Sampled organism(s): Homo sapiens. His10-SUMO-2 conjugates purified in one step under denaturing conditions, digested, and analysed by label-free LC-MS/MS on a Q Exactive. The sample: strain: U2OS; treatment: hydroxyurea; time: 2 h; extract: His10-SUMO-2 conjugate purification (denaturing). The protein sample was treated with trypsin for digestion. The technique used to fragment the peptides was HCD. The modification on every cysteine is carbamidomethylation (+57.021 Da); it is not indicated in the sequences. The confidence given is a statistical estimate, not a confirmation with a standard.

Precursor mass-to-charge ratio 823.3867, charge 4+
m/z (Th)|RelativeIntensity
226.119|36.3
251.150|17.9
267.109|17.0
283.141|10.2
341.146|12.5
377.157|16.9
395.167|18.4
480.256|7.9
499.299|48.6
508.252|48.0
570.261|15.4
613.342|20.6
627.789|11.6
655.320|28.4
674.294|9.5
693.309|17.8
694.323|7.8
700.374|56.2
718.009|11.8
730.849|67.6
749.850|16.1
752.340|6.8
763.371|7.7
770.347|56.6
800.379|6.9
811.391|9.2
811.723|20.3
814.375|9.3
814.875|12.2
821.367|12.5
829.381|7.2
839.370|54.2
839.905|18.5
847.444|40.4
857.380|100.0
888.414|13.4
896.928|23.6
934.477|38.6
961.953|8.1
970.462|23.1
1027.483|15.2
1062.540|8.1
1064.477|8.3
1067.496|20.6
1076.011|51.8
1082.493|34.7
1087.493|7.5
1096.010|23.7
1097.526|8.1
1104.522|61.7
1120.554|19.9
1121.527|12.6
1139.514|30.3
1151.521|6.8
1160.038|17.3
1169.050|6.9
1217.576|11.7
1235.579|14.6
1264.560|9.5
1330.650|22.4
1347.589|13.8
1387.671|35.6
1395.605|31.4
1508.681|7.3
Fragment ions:
226.119 → int. PQ
267.109 → b2
283.141 → int. PQG
377.157 → b3-H2O
395.167 → b3
480.256 → a4
499.299 → y4
508.252 → b4
570.261 → b10^2+
613.342 → y5
655.320 → b5
700.374 → y6
752.340 → b6-H2O
770.347 → b6
811.391 → y15^2+
811.723 → y23^3+
829.381 → a7
839.370 → b7-H2O
839.905 → y16^2+
847.444 → y7
857.380 → b7
888.414 → y17-NH3^2+
896.928 → y17^2+
934.477 → y8
961.953 → y18-NH3^2+
970.462 → y18^2+
1027.483 → y19^2+
1062.540 → y9
1064.477 → b9-H2O
1067.496 → y20-NH3^2+
1076.011 → y20^2+
1082.493 → b9
1096.010 → y21-NH3^2+
1104.522 → y21^2+
1139.514 → b10
1160.038 → y22-NH3^2+
1330.650 → y12
1387.671 → y13
Possible peptides:
1. HEQIFDSPQGPNFNGPHGPGNQSFSNPLNR picked at isotope +1, 0.90
PTMs: none | Chemical formula: C143H205N45O46 | Intensity explained: 74% | Protein match: Pre-mRNA cleavage complex 2 protein Pcf11 (PCF11, O94913) | Species: Homo sapiens | Order not fixed by the main ion series: H1-E2, P8-Q9, P16-H17, P19-N21, P27-R30